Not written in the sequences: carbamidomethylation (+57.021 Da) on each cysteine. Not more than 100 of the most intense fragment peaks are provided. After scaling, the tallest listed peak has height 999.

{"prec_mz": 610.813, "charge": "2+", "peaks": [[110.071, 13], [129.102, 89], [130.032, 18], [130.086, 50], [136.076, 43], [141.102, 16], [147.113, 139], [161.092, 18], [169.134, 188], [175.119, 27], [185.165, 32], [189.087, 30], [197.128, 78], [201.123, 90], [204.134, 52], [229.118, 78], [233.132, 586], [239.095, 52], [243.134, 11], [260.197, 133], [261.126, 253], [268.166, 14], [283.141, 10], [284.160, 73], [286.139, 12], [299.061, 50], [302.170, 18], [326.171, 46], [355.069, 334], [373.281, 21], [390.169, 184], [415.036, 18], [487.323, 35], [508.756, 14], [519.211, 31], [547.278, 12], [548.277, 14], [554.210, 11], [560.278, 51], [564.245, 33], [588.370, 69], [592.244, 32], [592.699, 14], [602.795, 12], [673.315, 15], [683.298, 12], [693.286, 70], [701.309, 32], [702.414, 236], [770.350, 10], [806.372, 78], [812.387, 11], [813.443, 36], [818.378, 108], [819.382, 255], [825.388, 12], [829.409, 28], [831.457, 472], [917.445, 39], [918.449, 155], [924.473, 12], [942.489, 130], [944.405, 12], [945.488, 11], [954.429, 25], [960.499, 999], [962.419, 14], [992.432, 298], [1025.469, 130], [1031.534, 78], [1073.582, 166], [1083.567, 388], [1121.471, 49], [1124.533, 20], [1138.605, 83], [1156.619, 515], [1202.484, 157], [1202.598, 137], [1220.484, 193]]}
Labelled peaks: 147.113 = y1+, 260.197 = y2+, 373.281 = y3+, 487.323 = y4+, 588.370 = y5+, 702.414 = y6+, 831.457 = y7+, 960.499 = y8+, 1073.582 = y9+, 261.126 = b2+, 390.169 = b3+, 519.211 = b4+, 129.102 = y1-H2O+, 130.086 = y1-NH3+, 813.443 = y7-H2O+, 942.489 = y8-H2O+, 197.128 = b2-CH4SO+, 326.171 = b3-CH4SO+, 944.405 = b8-NH3+, 233.132 = a2+, 243.134 = internal LE
Possible identities:
* M(ox)LEENTNILK | high
Mods: oxidation on M1; Formula: C51H89N13O19S; Matched intensity: 47%; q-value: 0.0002; Order not fixed by the main ion series: none

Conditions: Sample from Homo sapiens. Cleaved with trypsin. These spectra were measured on Orbitrap Fusion Lumos. These are deconvoluted peaks, so an ion of higher charge, the precursor included, can appear at its 1+ m/z.